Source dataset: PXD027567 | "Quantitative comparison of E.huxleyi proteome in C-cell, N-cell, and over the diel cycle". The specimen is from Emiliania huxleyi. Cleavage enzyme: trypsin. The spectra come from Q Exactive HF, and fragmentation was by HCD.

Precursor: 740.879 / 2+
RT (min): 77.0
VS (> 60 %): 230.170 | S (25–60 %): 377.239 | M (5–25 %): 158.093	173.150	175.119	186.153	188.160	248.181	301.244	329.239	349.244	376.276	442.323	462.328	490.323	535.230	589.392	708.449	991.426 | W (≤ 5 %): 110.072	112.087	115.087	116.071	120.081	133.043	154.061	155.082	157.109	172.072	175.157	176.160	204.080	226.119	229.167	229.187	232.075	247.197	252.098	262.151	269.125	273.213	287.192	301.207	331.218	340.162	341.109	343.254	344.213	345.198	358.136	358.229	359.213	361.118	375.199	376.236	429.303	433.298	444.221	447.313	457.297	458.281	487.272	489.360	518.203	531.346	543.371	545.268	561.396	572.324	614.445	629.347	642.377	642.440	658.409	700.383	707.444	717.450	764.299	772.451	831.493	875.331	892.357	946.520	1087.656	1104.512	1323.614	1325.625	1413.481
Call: (tmt)-FIVQGGDC(cam)AER - 0.99
PTMs: a TMT 6/10/11-plex tag on the N-terminus and carbamidomethylation on C8 | Calculated monoisotopic mass: 1479.7343 Da | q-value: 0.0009 | Measured neutral mass: 1479.743 Da | Stretches of unproven order: A9-E10
Interpreted peaks:
- y1, 175.119
- y3, 375.199
- y4, 535.230
- y7, 764.299
- y8, 892.357
- y9, 991.426
- y10, 1104.512
- b1, 377.239
- b2, 490.323
- b3, 589.392
- b4, 717.450
- b6, 831.493
- b7, 946.520
- y1-H2O, 157.109
- y1-NH3, 158.093
- y4-NH3, 518.203
- y8-NH3, 875.331
- a1, 349.244
- a2, 462.328
- a3, 561.396
- int. QGGD, 358.136
- int. C(cam)AE, 361.118
- Imm-R-NH3, 112.087
- Imm-F, 120.081
- Imm-C(cam), 133.043
- intact tag, 230.170